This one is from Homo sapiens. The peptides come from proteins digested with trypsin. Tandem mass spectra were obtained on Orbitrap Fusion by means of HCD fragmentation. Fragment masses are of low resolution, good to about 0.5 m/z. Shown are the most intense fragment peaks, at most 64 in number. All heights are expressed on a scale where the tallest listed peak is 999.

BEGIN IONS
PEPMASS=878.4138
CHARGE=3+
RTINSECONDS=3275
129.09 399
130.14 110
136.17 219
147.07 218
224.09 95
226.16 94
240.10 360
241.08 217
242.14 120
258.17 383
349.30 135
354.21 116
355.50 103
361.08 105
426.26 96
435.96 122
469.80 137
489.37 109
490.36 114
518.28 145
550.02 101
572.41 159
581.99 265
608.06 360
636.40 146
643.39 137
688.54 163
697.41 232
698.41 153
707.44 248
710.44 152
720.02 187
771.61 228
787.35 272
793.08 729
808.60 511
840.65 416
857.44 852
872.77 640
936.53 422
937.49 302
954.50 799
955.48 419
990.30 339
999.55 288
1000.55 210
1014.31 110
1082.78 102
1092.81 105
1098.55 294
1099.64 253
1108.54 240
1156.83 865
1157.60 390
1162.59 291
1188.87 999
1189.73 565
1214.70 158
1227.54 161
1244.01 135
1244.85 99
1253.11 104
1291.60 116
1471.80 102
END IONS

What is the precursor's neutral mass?
2632.220 Da, obtained as 3 × (m/z − 1.00728).

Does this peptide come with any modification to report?
Yes, the peptide carries oxidation on M18.

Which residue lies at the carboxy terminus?
Lysine, written K.

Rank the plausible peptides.
EQPPRFAQPGSFEYEYAM(+15.99)RWK
Confidence: near certain

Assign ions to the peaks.
* 147.07 = y1
* 489.37 = y3
* 636.40 = y4
* 707.44 = y5
* 354.21 = y5++
* 435.96 = y6++
* 999.55 = y7
* 1162.59 = y8
* 581.99 = y8++
* 1291.60 = y9
* 720.02 = y10++
* 840.65 = y13++
* 1188.87 = y19++
* 793.08 = y19+++
* 258.17 = b2
* 954.50 = b8
* 1108.54 = b10
* 1471.80 = b13
* 129.09 = y1-H2O
* 1082.78 = y17-H2O++
* 240.10 = b2-H2O
* 936.53 = b8-H2O
* 872.77 = precursor-H2O+++
* 136.17 = immonium Y
* 937.49 = b8-H2O iso1
* 955.48 = b8 iso1
* 1000.55 = y7 iso1

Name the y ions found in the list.
y1, y3, y4, y5, y6, y7, y8, y9, y10, y13 and y19.

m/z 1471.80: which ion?
What appears at m/z 1471.80 is b13, namely the first 13 residues (EQPPRFAQPGSFE), charge 1+.